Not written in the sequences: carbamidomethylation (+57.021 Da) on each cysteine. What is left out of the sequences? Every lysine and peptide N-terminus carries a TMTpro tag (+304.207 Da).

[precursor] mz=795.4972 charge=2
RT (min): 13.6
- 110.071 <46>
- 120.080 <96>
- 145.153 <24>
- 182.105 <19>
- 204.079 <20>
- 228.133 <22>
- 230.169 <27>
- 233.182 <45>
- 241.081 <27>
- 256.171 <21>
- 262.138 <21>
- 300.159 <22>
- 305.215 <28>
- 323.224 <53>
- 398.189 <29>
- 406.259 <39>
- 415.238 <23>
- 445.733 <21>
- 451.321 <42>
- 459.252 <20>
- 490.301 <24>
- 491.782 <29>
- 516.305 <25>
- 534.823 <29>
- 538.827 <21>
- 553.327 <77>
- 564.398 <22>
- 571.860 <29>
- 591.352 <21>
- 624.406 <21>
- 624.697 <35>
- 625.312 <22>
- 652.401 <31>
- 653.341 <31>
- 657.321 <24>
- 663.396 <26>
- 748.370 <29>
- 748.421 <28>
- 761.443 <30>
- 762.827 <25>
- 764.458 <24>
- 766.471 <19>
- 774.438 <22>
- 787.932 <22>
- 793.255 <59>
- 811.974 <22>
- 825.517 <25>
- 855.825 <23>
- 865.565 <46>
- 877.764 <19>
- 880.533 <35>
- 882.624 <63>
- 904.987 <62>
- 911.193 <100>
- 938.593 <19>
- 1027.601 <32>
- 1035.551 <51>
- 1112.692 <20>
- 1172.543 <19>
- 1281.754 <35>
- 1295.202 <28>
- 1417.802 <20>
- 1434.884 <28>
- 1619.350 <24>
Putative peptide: TFVLNFIK, probability 98%
Modifications: only the fixed ones | Chemical formula: C65[13C]14H126N12[15N]4O17 | Precursor error: -2.5 ppm | Backbone bonds with an ion: 6 of 7 | Source protein: Vitamin K-dependent protein C (PROC, P04070) | Location: 357-364 | Precursor neutral mass: 1588.980 Da | Order not shown by the fragments: N5-F6
Explained peaks:
451.321  y1 +K
564.398  y2 +I
825.517  y4 +NF
938.593  y5 +L
406.259  b1 +T
553.327  b2 +F
652.401  b3 +V
624.406  a3
120.080  imm(F)
305.215  cleaved tag

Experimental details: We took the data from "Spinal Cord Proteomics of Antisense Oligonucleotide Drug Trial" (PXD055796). Source species: Homo sapiens. The sample: run type: fraction series; material: spinal cord tissue; extract: high-pH reversed-phase peptide fraction; fraction: 54. The digesting enzyme was trypsin. Instrument = Orbitrap Astral; fragmentation = HCD.